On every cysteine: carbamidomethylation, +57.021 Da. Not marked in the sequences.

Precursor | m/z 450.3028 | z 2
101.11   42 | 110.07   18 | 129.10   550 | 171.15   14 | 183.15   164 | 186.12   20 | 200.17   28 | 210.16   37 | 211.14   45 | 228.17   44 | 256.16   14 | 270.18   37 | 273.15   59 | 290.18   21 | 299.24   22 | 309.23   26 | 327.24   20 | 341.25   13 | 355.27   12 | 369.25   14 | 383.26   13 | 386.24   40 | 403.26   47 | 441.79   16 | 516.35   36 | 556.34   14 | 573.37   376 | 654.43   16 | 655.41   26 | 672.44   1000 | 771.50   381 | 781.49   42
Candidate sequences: {"KVVGIISR(+28.03)": 0.90}
Modifications: dimethylation on R8
Formula: C41H78N12O10
Error: -5.9 ppm
Share of listed intensity explained: 75%
Cleavages seen: 6 of 7
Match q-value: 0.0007
Protein match: CBS domain containing protein (Fjoh_1068, A5FL09)
Residues: 46-53
Observed mass: 898.591 Da
Labelled peaks: {"a1": 101.11, "y1-17": 186.12, "a2": 200.17, "b2-18": 210.16, "b2-17": 211.14, "b2": 228.17, "int(VVG)": 256.16, "int(VGI)": 270.18, "y2-17": 273.15, "y2": 290.18, "a3": 299.24, "b3-18": 309.23, "b3": 327.24, "int(VVGI)": 369.25, "int(VGII)": 383.26, "y3-17": 386.24, "y3": 403.26, "precursor-17^2+": 441.79, "y4": 516.35, "y5-17": 556.34, "y5": 573.37, "y6-18": 654.43, "y6-17": 655.41, "y6": 672.44, "y7": 771.50}

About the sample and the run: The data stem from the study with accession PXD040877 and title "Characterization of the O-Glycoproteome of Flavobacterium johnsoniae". The sample under study is from Flavobacterium johnsoniae UW101. Experimental condition: strain: UW101; material: soluble fraction; extract: SDS-PAGE gel bands, trypsin digest. Proteolysis: trypsin. Note that the instrument was Orbitrap Fusion Lumos.